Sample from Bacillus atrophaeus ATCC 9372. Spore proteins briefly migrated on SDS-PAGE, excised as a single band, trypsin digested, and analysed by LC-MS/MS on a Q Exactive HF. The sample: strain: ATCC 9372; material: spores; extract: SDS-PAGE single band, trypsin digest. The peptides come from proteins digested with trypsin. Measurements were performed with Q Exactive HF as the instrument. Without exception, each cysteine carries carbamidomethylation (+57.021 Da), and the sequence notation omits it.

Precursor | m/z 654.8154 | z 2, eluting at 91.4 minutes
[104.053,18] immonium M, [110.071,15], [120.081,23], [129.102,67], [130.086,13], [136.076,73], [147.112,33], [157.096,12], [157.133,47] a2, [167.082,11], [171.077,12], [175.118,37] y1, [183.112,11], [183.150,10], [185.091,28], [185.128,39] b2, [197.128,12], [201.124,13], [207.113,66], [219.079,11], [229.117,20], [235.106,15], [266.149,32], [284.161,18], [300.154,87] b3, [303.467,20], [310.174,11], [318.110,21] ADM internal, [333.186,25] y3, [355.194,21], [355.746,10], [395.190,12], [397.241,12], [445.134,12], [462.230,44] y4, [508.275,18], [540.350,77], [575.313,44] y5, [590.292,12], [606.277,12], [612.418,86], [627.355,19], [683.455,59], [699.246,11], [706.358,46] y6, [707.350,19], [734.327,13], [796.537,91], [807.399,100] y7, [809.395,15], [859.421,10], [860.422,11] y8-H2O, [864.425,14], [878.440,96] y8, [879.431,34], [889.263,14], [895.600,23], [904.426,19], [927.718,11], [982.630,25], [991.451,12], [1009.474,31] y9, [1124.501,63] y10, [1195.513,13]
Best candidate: LADMATMIEASR - 99%
Modifications: none | Elemental formula: C53H93N15O19S2 | Mass error: -3.9 ppm | Intensity explained: 37% | Taxon: Bacillus atrophaeus